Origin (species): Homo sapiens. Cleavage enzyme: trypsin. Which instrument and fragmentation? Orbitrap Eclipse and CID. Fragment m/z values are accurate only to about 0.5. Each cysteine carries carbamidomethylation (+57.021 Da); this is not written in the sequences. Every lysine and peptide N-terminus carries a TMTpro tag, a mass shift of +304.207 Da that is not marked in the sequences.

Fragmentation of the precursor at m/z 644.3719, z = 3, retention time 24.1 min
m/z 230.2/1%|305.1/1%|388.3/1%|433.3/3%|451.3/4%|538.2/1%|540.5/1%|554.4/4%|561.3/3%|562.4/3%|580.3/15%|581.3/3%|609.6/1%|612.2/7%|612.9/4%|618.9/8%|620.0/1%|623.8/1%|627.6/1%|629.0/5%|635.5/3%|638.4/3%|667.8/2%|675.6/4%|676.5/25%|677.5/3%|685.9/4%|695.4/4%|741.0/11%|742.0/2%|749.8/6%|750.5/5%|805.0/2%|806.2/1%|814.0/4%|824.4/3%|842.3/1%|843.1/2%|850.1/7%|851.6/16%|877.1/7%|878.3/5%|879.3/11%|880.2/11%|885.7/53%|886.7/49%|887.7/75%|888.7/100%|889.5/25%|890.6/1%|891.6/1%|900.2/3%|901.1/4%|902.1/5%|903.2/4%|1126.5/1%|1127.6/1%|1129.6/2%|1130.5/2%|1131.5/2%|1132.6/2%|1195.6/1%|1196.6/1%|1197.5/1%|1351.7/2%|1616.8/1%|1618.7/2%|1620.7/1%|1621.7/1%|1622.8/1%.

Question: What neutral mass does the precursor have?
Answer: 1930.094 Da; that is (m/z − 1.00728) times 3.

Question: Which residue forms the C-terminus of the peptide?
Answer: Lysine, symbol K.

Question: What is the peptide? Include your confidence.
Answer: QQNKEDEK
Probability: 99%
Other contenders: none

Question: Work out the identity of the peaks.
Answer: 676.5 = b6^2 | 580.3 = y2 | 741.0 = b7^2 or y7-H2O^2 | 618.9 = b5^2 | 749.8 = y7^2 | 629.0 = y5^2 | 554.4 = b4^2 | 695.4 = y3 | 451.3 = y1 | 685.9 = y6^2 | 638.4 = p-H2O^3 | 581.3 = y2 iso1 | 562.4 = y2-H2O | 561.3 = b2 | 824.4 = y4

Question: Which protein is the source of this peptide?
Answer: EPM2A-interacting protein 1 (EPM2AIP1, Q7L775), residues 446 to 453.